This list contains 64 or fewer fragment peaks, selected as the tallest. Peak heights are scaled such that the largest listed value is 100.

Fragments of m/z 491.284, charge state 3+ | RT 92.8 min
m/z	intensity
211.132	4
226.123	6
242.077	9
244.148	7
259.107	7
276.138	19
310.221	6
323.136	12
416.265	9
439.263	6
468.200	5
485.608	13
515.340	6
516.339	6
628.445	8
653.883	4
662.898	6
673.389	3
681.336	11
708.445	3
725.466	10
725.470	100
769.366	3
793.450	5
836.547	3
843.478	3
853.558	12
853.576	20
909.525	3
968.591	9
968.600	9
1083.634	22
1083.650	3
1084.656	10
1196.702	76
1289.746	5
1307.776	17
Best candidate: FQIDDKPLVQIR [99%]
Mods: none
Chemical formula: C67H110N18O19
Theoretical neutral mass: 1470.8195 Da
Cleavages seen: 8 of 11
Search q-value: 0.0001
Measured neutral mass: 1470.830 Da
Peak identities: y3 (416.265), y4 (515.340), y6 (725.466), y7 (853.558), y8 (968.591), y9 (1083.634), y10 (1196.702), y11++ (662.898), b2 (276.138), y6-NH3 (708.445), y7-NH3 (836.547), y11-H2O++ (653.883), b2-NH3 (259.107), precursor-NH3+++ (485.608)

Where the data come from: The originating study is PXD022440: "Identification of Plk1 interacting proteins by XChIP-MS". The sample is from Xenopus laevis. The study asks which chromatin-bound and nuclear proteins interact with Polo-like kinase 1 during unperturbed DNA replication in Xenopus egg extracts. Sperm nuclei replicated in extract for 15 or 60 minutes were cross-linked, their chromatin was sheared, and it was immunoprecipitated with anti-Plk1 or pre-immune control serum before shotgun proteomics. Recorded for this sample: material: chromatin immunoprecipitate from sperm nuclei replicated in egg extract; extract: formaldehyde cross-linked chromatin immunoprecipitation, in-gel tryptic digest. Peptides were produced with trypsin as the protease. The mass spectrometer used for acquisition was TripleTOF 4600.